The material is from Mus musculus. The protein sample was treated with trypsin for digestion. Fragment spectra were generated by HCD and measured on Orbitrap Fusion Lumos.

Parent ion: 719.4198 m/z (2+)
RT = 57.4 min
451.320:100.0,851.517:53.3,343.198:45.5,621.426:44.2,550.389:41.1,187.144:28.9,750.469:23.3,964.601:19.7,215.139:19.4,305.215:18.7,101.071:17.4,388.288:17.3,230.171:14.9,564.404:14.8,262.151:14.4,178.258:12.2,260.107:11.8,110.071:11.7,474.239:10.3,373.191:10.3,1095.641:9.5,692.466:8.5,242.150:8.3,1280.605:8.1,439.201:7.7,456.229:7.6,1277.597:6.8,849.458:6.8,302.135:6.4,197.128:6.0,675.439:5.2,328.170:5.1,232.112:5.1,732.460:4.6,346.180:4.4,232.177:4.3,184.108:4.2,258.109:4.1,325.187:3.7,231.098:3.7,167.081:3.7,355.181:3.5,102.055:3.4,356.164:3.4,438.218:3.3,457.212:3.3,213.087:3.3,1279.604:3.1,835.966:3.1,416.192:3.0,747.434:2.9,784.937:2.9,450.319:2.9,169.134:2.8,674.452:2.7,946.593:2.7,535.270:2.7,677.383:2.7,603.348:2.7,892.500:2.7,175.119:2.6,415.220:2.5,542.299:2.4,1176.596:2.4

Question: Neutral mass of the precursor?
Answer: The calculation (m/z − 1.00728) × 2 returns 1436.825 Da.

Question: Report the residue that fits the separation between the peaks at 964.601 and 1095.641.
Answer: Spacing 131.040 -> methionine (M), residue mass 131.040.

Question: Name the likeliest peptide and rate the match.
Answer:
#1 TIQMLTEAVK(+304.21), probability 99%

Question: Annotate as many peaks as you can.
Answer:
101.071 → Q immonium
102.055 → E immonium
187.144 → a2
197.128 → b2-H2O
213.087 → TE-H2O internal
215.139 → b2
231.098 → TE internal
232.112 → QM-CO internal
242.150 → IQ internal
260.107 → QM internal
302.135 → TEA internal
305.215 → whole tag
325.187 → b3-H2O
328.170 → MLT-H2O internal
343.198 → b3
346.180 → MLT internal
373.191 → IQM internal
415.220 → LTEA internal
451.320 → y1
456.229 → b4-H2O
457.212 → b4-NH3
474.239 → b4
550.389 → y2
603.348 → y8-H2O++
621.426 → y3
732.460 → y4-H2O
750.469 → y4
851.517 → y5
946.593 → y6-H2O
964.601 → y6
1095.641 → y7

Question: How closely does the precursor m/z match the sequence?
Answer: Theoretical m/z 719.4189; mass error +1.2 ppm.